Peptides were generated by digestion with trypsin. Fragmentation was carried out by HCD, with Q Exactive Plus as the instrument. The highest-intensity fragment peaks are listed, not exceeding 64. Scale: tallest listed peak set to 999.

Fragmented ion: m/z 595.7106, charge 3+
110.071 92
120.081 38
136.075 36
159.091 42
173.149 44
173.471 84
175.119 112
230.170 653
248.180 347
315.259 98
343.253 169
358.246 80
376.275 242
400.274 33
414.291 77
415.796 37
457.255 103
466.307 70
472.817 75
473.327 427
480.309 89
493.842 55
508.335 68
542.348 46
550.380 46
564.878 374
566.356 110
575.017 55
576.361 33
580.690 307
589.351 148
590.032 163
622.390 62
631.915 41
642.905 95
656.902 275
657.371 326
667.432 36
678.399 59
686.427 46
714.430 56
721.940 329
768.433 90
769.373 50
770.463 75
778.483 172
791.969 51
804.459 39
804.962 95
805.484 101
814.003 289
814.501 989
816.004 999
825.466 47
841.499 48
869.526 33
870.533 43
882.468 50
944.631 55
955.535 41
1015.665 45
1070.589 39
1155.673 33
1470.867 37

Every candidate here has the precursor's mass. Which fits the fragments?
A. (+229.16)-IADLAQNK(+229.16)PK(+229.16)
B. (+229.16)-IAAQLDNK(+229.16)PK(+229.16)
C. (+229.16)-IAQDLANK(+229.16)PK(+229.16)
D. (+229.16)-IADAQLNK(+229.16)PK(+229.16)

Choice C, (+229.16)-IAQDLANK(+229.16)PK(+229.16). b and y ions matched: 12 for A, 12 for B, 19 for C and 12 for D.

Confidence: 0.99
Peaks accounted for: 230.170 cleaved tag; 315.259 a1; 343.253 b1; 376.275 y1; 414.291 b2; 415.796 y3(2+); 472.817 y4(2+); 473.327 y2; 508.335 y5(2+); 542.348 b3; 564.878 y6(2+); 590.032 precursor-NH3(3+); 622.390 y7(2+); 656.902 b8(2+); 657.371 b4; 686.427 y8(2+); 721.940 y9(2+); 770.463 b5; 841.499 b6; 944.631 y4; 955.535 b7; 1015.665 y5